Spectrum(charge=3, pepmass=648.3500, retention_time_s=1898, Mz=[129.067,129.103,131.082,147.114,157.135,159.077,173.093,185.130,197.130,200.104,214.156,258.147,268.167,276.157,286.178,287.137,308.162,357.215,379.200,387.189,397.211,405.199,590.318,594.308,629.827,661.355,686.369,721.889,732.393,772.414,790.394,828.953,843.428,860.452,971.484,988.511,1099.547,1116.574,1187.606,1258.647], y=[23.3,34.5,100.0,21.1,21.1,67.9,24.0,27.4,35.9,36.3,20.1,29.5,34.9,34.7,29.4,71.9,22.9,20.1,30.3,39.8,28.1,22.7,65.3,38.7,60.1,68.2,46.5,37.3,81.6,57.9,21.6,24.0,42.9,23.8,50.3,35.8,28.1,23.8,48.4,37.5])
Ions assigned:
* 147.114 = y1 +K
* 276.157 = y2 +E
* 405.199 = y3 +E
* 590.318 = y5 +GK
* 661.355 = y6 +A
* 732.393 = y7 +A
* 860.452 = y8 +Q
* 988.511 = y9 +Q
* 1116.574 = y10 +Q
* 1187.606 = y11 +A
* 594.308 = y11 2+
* 1258.647 = y12 +A
* 629.827 = y12 2+
* 686.369 = y13 2+ +L
* 721.889 = y14 2+ +A
* 772.414 = y15 2+ +T
* 828.953 = y16 2+ +L
* 159.077 = b2 +SA
* 287.137 = b3 +Q
* 129.103 = y1-H2O
* 258.147 = y2-H2O
* 387.189 = y3-H2O
* 843.428 = y8-NH3
* 971.484 = y9-NH3
* 1099.547 = y10-NH3
* 131.082 = a2
* 129.067 = int(AG)
* 157.135 = int(AL-CO)
* 173.093 = int(TA)
* 185.130 = int(AL)
* 200.104 = int(AQ)
* 268.167 = int(LTA-H2O)
* 286.178 = int(LTA)
* 357.215 = int(TALA)
Best match: SAQLTALAAQQQAAGKEEK
Probability: 99%
Other possibilities: none in contention
PTMs: none | Formula: C81H139N25O30 | Precursor error: +8.3 ppm | Matched intensity: 90% | Precursor neutral mass: 1942.028 Da | Order taken from the database: S1-A2, G15-K16

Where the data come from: The sample is from Homo sapiens. Fragmentation: HCD.